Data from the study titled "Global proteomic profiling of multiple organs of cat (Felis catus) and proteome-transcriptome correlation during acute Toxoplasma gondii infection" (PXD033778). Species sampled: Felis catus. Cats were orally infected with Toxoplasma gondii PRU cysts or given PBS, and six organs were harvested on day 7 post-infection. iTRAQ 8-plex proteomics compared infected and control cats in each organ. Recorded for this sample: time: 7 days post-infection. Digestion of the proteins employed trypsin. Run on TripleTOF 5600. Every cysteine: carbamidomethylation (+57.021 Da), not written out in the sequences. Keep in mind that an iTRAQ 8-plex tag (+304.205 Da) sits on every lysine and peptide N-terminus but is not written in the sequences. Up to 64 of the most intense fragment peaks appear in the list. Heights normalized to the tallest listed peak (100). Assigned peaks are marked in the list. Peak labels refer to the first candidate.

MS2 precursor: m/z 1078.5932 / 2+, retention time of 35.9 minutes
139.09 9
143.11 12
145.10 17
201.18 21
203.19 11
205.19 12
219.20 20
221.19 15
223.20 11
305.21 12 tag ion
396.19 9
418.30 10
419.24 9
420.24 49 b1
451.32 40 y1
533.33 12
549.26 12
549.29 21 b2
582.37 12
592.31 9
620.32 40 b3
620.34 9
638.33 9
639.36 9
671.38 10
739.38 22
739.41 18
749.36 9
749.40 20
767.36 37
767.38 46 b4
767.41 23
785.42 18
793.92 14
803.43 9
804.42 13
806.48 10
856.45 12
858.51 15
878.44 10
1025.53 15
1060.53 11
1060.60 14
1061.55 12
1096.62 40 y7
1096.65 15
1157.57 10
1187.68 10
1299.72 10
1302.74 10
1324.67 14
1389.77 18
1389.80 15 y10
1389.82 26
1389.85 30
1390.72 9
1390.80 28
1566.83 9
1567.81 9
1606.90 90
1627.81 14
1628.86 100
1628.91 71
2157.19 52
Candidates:
* DEAFPPVPQSLGYK: probable
PTMs: only the fixed ones; Calculated monoisotopic mass: 2155.1775 Da; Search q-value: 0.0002; From protein: Calpain-1 catalytic subunit (IARS1, A0ABI7ZY33); Position in protein: 144-157; Protein's organism: Felis catus; Residues the ladder does not order: P5-V7, P8-Y13